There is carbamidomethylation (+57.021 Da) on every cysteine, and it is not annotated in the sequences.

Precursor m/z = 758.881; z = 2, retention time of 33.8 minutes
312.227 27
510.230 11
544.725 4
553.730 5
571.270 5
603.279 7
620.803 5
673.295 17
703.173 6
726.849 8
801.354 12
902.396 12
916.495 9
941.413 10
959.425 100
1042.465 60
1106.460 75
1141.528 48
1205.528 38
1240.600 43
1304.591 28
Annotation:
510.23	y4
673.30	y5 +Y
801.35	y6 +Q
902.40	y7 +T
959.43	y8 +G
1106.46	y9 +M(+15.99)
553.73	y9²⁺
1205.53	y10 +V
1304.59	y11 +V
312.23	b3 +LVV
941.41	y8-H2O
1042.47	y9-CH4SO
544.73	y9-H2O²⁺
1141.53	y10-CH4SO
1240.60	y11-CH4SO
Interpretation: LVVVM(+15.99)GTQYYDGR 99%
PTMs: oxidation on M5
Chemical formula: C67H105N17O21S
Cleavages seen: 8 of 12
Termini: one end was not made by the enzyme

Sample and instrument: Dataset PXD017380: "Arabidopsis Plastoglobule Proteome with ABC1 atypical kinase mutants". Taxon: Arabidopsis thaliana. Experimental condition: strain: Col-0; time: 2.5 weeks growth; medium: soil, 16 hour photoperiod. Digestion of the proteins employed trypsin. Mass spectrometer: Q Exactive.